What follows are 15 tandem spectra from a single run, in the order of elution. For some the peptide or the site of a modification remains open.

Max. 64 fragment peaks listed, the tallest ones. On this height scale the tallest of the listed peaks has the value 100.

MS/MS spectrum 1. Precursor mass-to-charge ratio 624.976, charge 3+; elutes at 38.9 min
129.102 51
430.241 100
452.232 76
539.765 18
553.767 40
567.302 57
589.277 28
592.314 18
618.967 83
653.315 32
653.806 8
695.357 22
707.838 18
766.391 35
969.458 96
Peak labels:
430.24 y4
567.30 y5 +H
695.36 y6 +Q
766.39 y7 +A
452.23 y8(2+) +H
969.46 b9
553.77 b10(2+) +H
589.28 b11(2+) +A
653.32 b12(2+) +Q
618.97 precursor-17(3+)
Peptide call: RAEPLSEADHAQHPTGR at M+1
How sure: 75%
Could also be: RAEPLTDADHAQHPTGR at M+1 - 15%
The fragments do not clearly separate these candidates.
Measured neutral mass: 1871.906 Da (M+1 peak)

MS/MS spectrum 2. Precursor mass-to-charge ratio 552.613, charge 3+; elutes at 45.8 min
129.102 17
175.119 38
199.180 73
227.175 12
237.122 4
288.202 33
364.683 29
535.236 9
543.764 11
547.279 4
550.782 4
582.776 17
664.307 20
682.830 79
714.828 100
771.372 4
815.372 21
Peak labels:
175.12 y1 +R
582.78 y10(2+)
664.31 y11(2+) +Y
714.83 y12(2+) +T
771.37 y13(2+) +I
227.18 b2 +LI
682.83 y12-64(2+)
199.18 a2
Peptide call: LITYGKDRDEAM[Oxidation]AR at M+1
How sure: 90%
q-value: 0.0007
Species: Pseudomonas putida
Measured neutral mass: 1654.817 Da (M+1 peak)

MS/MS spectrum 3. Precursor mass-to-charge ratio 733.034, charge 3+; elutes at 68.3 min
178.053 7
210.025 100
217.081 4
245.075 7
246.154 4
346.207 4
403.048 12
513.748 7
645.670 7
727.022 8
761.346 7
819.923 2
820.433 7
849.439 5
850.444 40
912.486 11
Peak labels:
346.21 y3 +AQK
761.35 y7
513.75 y9(2+) +HK
819.92 y15(2+)
912.49 y17(2+) +GK
245.08 b2 +DE
217.08 a2
727.02 precursor-17(3+)
Peptide call: DEQGKVTAIVEHKDANDAQK at M+1
How sure: 90%
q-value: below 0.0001
Species: Pseudomonas putida
Measured neutral mass: 2196.080 Da (M+1 peak)

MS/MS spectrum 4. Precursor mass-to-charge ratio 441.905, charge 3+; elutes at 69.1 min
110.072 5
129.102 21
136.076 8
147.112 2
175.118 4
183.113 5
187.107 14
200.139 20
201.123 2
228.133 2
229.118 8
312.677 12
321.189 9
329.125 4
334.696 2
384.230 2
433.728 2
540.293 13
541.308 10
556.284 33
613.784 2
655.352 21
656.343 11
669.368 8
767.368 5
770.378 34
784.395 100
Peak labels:
175.12 y1 +R
540.29 y6
334.70 y7(2+) +K
384.23 y8(2+) +V
229.12 b2 +N[Deamidated]L
201.12 a2
Peptide call: N[Deamidated]LDVNVKGPGPGR
How sure: 60%
Could also be: NLDVN[Deamidated]VKGPGPGR - 25%
Same sequence; the site is what is uncertain.
Species: Pseudomonas putida
Measured neutral mass: 1322.693 Da

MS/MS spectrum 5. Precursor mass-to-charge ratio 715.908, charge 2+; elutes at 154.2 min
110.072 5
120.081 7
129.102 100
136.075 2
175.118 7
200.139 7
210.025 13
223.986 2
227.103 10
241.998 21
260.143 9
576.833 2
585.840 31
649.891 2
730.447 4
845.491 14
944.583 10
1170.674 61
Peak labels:
175.12 y1 +R
730.45 y6
944.58 y8 +TL
1170.67 y10 +PE
585.84 y10(2+)
649.89 y11(2+) +K
260.14 b2 +MK
576.83 y10-18(2+)
227.10 PE internal
Peptide call: MKPETLELLVTR at M+1
How sure: 90%
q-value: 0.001
Species: Pseudomonas putida
Measured neutral mass: 1429.801 Da (M+1 peak)

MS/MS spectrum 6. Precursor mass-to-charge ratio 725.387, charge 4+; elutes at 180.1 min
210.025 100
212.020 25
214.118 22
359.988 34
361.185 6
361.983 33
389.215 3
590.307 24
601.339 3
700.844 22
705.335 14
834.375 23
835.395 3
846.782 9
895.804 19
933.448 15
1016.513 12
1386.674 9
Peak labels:
590.31 y5
705.34 y6 +N[Deamidated]
834.38 y7 +E
933.45 y8 +V
1386.67 y12
846.78 y23(3+)
895.80 y24(3+) +F
214.12 b2 +NV
361.19 b3 +F
389.22 FLQ internal
Peptide call: NVFLQLNADKIAGKPENIVEN[Deamidated]MINGR
How sure: 80%
Could also be: NVFLQLNADKIAGKPENIVENMIN[Deamidated]GR - 10%
Same sequence; the site is what is uncertain.
Species: Pseudomonas putida
Measured neutral mass: 2897.519 Da

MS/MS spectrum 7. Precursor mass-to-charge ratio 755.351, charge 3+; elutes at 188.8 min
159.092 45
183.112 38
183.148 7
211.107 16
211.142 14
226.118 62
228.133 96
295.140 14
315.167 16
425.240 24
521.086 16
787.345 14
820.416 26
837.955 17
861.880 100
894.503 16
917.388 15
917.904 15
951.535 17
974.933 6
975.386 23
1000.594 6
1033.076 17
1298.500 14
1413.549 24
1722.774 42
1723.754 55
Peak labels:
975.39 y7
1413.55 y10 +DWH
861.88 y13(2+) +PLV
228.13 b2 +LN
315.17 b3 +S
917.39 y14-17(2+)
211.11 b2-17
183.15 PL-28 internal
211.14 PL internal
226.12 PQ internal
425.24 PLVD internal
159.09 imm(W)
Peptide call: LNSPQPLVDWHERYFDDM at M+2
How sure: 90%
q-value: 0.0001
Species: Pseudomonas putida
Measured neutral mass: 2263.031 Da (M+2 peak)

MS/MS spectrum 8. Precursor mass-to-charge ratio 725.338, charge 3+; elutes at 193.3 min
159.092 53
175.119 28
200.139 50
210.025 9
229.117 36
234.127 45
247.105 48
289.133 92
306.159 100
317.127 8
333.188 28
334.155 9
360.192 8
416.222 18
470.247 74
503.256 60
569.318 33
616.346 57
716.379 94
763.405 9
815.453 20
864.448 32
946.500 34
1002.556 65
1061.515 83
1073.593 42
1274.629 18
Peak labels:
175.12 y1 +R
333.19 y3 +SA
470.25 y4 +H
569.32 y5 +V
716.38 y6 +F
815.45 y7 +V
946.50 y8 +M
1061.52 y9 +D
1274.63 y11 +NV
334.16 b2 +WF
306.16 a2
159.09 imm(W)
Peptide call: WFYDTNANVDMVFVHSAR at M+2
How sure: 98%
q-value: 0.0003
Species: Pseudomonas putida
Measured neutral mass: 2172.992 Da (M+2 peak)

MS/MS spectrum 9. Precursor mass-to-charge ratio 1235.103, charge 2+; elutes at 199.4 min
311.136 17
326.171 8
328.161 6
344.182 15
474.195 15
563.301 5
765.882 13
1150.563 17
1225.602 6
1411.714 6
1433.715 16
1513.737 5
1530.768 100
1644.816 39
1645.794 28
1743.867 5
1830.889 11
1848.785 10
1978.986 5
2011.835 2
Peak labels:
1150.56 y9
1433.72 y12 +PSV
1530.77 y13 +P
765.88 y13(2+)
1644.82 y14 +N
1743.87 y15 +V
1830.89 y16 +S
328.16 b3 +QQA
1513.74 y13-17
311.14 b3-17
474.20 b4-17
1225.60 precursor-18(2+)
Peptide call: QQAYFSVNPPSVGWYQQELAR at M+1
How sure: 90%
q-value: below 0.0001
Species: Pseudomonas putida
Measured neutral mass: 2468.191 Da (M+1 peak)

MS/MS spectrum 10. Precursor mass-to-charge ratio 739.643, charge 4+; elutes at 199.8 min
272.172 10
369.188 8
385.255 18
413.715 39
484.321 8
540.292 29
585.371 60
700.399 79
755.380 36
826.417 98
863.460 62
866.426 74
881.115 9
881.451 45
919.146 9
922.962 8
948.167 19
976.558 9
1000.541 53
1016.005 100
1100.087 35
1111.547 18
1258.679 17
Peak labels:
272.17 y2 +PR
385.26 y3 +I
484.32 y4 +V
585.37 y5 +T
700.40 y6 +D
863.46 y7 +Y
1258.68 y11
1100.09 y19(2+)
881.12 y23(3+)
881.45 y23(3+)+i
Peptide call: LSLNNDVSAQLKEHFGPQLYDTVIPR at M+1
How sure: 85%
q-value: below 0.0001
Species: Pseudomonas putida
Measured neutral mass: 2954.543 Da (M+1 peak)

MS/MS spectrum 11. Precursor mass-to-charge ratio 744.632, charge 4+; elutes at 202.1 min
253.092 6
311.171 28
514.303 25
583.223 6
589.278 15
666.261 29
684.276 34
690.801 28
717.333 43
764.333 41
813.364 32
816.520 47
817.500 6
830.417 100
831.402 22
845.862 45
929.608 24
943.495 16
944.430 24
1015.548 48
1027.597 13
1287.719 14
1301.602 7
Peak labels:
1027.60 y9
514.30 y9(2+)
1015.55 y19(2+)
253.09 b2 +HD
583.22 b5 +AMQ
684.28 b6 +T
944.43 b8 +FL
666.26 b6-18
Peptide call: HDAMQTFLGGTTAHVLEHPLC[Carbamidomethyl]NVLAIK at M+2
How sure: 60%
Measured neutral mass: 2974.499 Da (M+2 peak)

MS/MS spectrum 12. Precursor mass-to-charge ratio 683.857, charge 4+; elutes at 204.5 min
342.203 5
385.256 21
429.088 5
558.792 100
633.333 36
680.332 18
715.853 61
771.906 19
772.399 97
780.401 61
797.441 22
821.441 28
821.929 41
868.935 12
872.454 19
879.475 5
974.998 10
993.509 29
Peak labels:
385.26 y3 +LPR
558.79 y9(2+)
680.33 y11(2+) +QD
715.85 y12(2+) +A
772.40 y13(2+) +L
821.93 y14(2+) +V
872.45 y15(2+) +T
Peptide call: QAAETLGIGFTVLAQDPAERYDLPR at M+1
How sure: 90%
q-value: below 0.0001
Species: Pseudomonas putida
Measured neutral mass: 2731.399 Da (M+1 peak)

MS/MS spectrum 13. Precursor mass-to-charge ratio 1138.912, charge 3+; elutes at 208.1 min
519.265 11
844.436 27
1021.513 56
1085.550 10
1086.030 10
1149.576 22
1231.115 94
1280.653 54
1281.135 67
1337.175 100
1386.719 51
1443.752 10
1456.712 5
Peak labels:
519.27 y4
844.44 y14(2+)
1021.51 y17(2+) +PWA
1085.55 y18(2+) +Q
1149.58 y19(2+) +Q
1231.12 y20(2+) +Y
1280.65 y21(2+) +V
1337.18 y22(2+) +L
1386.72 y23(2+) +V
1443.75 y12-18
Peptide call: ATGEGNLVLVYQQPWAPEVRPVQTFDC[Carbamidomethyl]AIR
How sure: 55%
Could also be: ATGDGQLVLVYQQPWAPEVRPVQTFDC[Carbamidomethyl]AIR - 35%
The fragments do not clearly separate these candidates.
Measured neutral mass: 3413.714 Da

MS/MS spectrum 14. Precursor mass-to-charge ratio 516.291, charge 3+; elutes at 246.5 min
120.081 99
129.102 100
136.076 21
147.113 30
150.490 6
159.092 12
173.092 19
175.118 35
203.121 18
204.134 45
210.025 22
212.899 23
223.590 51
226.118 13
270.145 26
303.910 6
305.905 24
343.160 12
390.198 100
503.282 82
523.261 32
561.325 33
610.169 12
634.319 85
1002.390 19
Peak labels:
147.11 y1 +K
204.13 y2 +G
390.20 y4 +GE
503.28 y5 +I
634.32 y6 +M
173.09 b2 +TA
129.10 y1-18
Peptide call: TALSVLDLVMIGEGK at M+1
How sure: 90%
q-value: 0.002
Species: Pseudomonas putida
Measured neutral mass: 1545.851 Da (M+1 peak)

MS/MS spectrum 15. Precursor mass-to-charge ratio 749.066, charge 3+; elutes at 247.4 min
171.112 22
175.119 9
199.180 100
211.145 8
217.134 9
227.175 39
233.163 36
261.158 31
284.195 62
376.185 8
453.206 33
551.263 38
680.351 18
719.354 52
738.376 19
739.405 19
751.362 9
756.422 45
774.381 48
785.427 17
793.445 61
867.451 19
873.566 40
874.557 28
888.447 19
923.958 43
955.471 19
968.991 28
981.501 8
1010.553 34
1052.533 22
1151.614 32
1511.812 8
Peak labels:
774.38 y13(2+)
888.45 y15(2+) +EV
171.11 b2 +GL
284.20 b3 +L
923.96 b17(2+)
793.45 y6-18
Peptide call: GLLLAEVLNDAGEHWDLHLK at M+2
How sure: 85%
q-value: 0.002
Species: Pseudomonas putida
Measured neutral mass: 2244.176 Da (M+2 peak)

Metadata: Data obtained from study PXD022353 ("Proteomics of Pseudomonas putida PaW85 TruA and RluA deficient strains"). Origin (species): Pseudomonas putida KT2440. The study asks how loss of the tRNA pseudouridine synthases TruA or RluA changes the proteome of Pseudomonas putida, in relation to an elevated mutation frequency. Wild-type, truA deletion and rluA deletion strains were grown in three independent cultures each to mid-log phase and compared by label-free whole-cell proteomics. The sample: strain: PaW85 (KT2440 isogenic); material: whole cells; genotype: truA deletion; medium: M9 glucose + casamino acids; time: mid-log phase. Proteins were cut into peptides with trypsin. Acquisition instrument: LTQ Orbitrap XL.